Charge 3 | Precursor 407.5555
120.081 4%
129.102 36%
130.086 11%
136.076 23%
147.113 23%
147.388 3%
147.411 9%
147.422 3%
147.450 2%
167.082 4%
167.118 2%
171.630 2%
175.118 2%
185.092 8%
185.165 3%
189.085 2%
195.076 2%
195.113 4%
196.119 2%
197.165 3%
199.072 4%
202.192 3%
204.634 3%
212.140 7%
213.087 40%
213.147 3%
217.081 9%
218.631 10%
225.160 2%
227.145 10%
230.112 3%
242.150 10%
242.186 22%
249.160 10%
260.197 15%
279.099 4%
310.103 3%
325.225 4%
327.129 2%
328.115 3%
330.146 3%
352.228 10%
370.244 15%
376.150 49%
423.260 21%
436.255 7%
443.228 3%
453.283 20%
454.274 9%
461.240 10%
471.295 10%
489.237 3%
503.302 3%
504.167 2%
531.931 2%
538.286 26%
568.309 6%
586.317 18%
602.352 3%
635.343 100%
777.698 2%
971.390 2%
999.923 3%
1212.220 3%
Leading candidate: KLQTDPDYLK
Assignment confidence: high, 99%
Mods: none
Molecular formula: C55H89N13O18
Theoretical neutral mass: 1219.6449 Da
Mass error: -0.1 ppm
Share of listed intensity explained: 76%
Cleavages seen: 8 of 9
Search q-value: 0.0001
Protein: Uncharacterized protein LOC113498898 isoform X1 (LOC113498898, A0A7E5W2X2)
Species: Trichoplusia ni
Order taken from the database: K1-L2
Fragment ions: 635.343 is y5, 376.150 is int PDY, 213.087 is int DP, 129.102 is y1-H2O, 538.286 is y4, 136.076 is imm Y, 147.113 is y1, 242.186 is b2, 423.260 is y3, 453.283 is b4-H2O, 586.317 is b5, 370.244 is b3, 260.197 is y2, 130.086 is y1-NH3, 242.150 is int LQ, 227.145 is b4-H2O²⁺, 471.295 is b4, 217.081 is int TD, 185.092 is int DP-CO, 568.309 is b5-H2O, 199.072 is int TD-H2O, 279.099 is int DY, 489.237 is int PDYL, 230.112 is int QT, 328.115 is int DPD, 225.160 is b2-NH3, 189.085 is int TD-CO

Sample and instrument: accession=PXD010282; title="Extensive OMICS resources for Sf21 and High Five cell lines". The study's record names Spodoptera frugiperda and Trichoplusia ni. Experimental condition: strain: High Five; material: cells; extract: tryptic peptides, high pH reversed-phase prefractionated; method: MaxQuant Andromeda peak list, HCD FTMS. The proteins were cleaved with trypsin. These are deconvoluted peaks, so an ion of higher charge, the precursor included, can appear at its 1+ m/z.